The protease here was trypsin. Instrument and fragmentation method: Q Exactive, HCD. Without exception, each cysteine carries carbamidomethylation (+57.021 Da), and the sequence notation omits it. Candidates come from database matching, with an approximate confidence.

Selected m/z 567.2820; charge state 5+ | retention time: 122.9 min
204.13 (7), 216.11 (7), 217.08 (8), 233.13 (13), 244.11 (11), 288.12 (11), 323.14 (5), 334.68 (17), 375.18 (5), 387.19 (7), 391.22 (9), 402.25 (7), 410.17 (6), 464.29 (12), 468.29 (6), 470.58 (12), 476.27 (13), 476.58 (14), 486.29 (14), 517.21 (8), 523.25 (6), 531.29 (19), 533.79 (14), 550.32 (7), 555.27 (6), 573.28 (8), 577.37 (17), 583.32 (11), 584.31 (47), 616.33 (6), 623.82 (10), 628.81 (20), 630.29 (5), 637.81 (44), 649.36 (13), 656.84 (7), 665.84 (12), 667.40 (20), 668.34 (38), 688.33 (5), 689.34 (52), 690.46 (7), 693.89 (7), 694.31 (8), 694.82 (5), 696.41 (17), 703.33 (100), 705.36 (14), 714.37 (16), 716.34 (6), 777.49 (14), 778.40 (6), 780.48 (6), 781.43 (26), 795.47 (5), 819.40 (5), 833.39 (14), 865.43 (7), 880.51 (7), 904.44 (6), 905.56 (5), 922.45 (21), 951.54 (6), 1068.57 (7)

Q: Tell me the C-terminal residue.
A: Residue: arginine (R).

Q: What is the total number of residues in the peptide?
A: Length: 24 residues.

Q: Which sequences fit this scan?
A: SRMPTLEDRTSMPYTDAVIHEVQR [0.99]

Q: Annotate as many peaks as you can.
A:
internal-TD: 217.08
internal-TDA: 288.12
y5++: 334.68
b3: 375.18
internal-TDAV: 387.19
y6++: 391.22
y3: 402.25
y8++: 476.27
y12+++: 476.58
y4: 531.29
y9++: 533.79
b5-H2O: 555.27
b5: 573.28
y10++: 584.31
b11-H2O++: 628.81
b11++: 637.81
y11-H2O++: 656.84
y11++: 665.84
y5: 668.34
b12-NH3++: 694.82
b12++: 703.33
y12-H2O++: 705.36
y12++: 714.37
y18+++: 716.34
y6: 781.43
b14++: 833.39
y7: 880.51
y8: 951.54

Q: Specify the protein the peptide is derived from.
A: Cytochrome P450 2F2 (Cyp2f2, P33267), residues 335 to 358.